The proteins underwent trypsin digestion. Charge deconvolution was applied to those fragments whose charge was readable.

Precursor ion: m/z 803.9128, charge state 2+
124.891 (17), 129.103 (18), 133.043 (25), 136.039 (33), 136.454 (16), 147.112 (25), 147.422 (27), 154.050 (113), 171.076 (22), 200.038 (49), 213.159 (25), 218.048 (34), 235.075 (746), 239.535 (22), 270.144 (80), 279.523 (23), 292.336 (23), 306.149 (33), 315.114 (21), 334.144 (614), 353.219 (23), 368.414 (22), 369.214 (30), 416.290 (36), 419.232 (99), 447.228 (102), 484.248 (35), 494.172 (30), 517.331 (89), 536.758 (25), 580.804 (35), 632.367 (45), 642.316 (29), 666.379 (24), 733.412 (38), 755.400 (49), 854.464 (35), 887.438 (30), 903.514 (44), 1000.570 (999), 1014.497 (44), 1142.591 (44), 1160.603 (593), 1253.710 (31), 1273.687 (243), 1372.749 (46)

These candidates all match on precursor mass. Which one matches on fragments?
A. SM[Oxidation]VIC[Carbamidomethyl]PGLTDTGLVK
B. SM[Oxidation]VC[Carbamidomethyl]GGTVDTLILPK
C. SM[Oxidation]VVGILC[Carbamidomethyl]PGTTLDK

Answer: A
b and y ions matched in the spectrum: 14 for A, 6 for B and 5 for C.

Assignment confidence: firm, 99%
Fragment annotation: 147.112 [y1], 416.290 [y4], 517.331 [y5], 632.367 [y6], 733.412 [y7], 903.514 [y9], 1000.570 [y10], 1160.603 [y11], 580.804 [y11^2], 1273.687 [y12], 1372.749 [y13], 235.075 [b2], 334.144 [b3], 447.228 [b4], 129.103 [y1-H2O], 1142.591 [y11-H2O], 171.076 [b2-CH4SO], 270.144 [b3-CH4SO], 306.149 [a3], 419.232 [a4], 213.159 [int VI], 315.114 [int C[Carbamidomethyl]PG], 369.214 [int PGLT], 133.043 [imm(C(cam))]